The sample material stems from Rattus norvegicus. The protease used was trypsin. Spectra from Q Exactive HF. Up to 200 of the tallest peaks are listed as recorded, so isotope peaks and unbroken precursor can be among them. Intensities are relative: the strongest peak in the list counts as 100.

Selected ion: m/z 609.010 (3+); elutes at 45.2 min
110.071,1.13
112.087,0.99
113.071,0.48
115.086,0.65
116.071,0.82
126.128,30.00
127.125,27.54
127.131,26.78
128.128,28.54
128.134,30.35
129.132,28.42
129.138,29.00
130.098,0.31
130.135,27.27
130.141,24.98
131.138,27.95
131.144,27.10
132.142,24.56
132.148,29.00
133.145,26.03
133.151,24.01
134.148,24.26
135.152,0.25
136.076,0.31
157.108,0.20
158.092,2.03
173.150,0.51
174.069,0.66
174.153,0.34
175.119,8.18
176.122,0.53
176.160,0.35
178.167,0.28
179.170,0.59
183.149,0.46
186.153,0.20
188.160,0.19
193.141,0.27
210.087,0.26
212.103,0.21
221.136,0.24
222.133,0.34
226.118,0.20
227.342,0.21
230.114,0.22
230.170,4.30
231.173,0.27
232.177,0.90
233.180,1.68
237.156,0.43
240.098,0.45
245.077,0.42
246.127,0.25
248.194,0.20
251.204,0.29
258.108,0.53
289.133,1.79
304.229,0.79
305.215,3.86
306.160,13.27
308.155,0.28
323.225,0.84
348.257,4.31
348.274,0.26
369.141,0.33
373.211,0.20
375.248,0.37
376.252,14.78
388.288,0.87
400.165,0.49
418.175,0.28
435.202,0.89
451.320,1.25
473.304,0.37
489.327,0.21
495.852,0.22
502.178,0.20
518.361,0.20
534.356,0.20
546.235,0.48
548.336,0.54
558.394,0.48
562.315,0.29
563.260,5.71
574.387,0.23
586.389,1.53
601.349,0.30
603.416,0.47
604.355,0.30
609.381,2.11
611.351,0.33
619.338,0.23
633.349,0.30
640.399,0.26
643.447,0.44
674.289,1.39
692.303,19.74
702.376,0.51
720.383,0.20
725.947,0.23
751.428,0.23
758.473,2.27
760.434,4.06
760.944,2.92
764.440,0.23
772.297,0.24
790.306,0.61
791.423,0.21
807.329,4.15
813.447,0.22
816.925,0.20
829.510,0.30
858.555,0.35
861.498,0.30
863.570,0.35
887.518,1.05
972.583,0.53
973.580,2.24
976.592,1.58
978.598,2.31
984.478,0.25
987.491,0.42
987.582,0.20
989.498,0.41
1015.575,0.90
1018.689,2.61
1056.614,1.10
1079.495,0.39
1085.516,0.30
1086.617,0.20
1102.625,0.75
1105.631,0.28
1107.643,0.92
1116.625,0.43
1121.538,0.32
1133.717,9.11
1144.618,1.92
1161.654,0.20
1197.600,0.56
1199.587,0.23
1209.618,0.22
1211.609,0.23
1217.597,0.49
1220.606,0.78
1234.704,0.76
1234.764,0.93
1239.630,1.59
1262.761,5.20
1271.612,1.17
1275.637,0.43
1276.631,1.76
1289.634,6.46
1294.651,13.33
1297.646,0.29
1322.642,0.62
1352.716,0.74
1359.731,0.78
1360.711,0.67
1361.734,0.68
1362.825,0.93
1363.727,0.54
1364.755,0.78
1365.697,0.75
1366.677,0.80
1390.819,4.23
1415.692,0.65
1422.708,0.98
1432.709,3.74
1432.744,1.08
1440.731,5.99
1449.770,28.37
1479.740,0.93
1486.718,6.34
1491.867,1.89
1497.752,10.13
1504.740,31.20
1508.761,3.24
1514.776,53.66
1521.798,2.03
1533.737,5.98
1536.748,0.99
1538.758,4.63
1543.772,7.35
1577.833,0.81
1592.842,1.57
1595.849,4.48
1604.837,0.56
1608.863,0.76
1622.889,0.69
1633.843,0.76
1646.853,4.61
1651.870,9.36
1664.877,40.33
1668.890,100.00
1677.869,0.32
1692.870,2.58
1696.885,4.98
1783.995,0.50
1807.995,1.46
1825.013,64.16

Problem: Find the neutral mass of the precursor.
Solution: The value is 1824.008 Da, the product of (m/z − 1.00728) and 3.

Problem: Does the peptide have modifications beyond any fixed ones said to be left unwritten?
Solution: Yes, this peptide has a TMTpro tag on the N-terminus and a TMTpro tag on K4.

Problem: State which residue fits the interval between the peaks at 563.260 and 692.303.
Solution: That is a gap of 129.043, so it matches glutamate (E) (residue mass 129.043).

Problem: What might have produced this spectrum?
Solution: (tmtpro)-APLK(tmtpro)DEQEMR - 0.99

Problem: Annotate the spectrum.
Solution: y1+ 175.119 | y2+ 306.160 | y3+ 435.202 | y4+ 563.260 | y5+ 692.303 | y6+ 807.329 | y7+ 1239.630 | y8+ 1352.716 | y9+ 1449.770 | b1+ 376.252 | b2+ 473.304 | b3+ 586.389 | b4+ 1018.689 | b5+ 1133.717 | b6+ 1262.761 | b7+ 1390.819 | b8++ 760.434 | y1-H2O+ 157.108 | y1-NH3+ 158.092 | y2-NH3+ 289.133 | y3-NH3+ 418.175 | y4-NH3+ 546.235 | y5-H2O+ 674.289 | y6-NH3+ 790.306 | y9-NH3+ 1432.744 | b8-H2O++ 751.428 | a1+ 348.257 | a3+ 558.394 | a6+ 1234.764 | a7+ 1362.825 | parent+ 1825.013 | int DEQE 502.178 | int PLK(tmtpro) 643.447 | int PLK(tmtpro)D 758.473 | int PLK(tmtpro)DE 887.518 | int PLK(tmtpro)DEQ 1015.575 | imm. R-NH3 112.087 | whole tag 305.215 | reporter 126.128 | reporter 127.125 | reporter 127.131 | reporter 128.128 | reporter 128.134 | reporter 129.132 | reporter 129.138 | reporter 130.135 | reporter 130.141 | reporter 131.138 | reporter 131.144 | reporter 132.142 | reporter 132.148 | reporter 133.145 | reporter 133.151 | reporter 134.148 | reporter 135.152 | y1+ M+1 176.122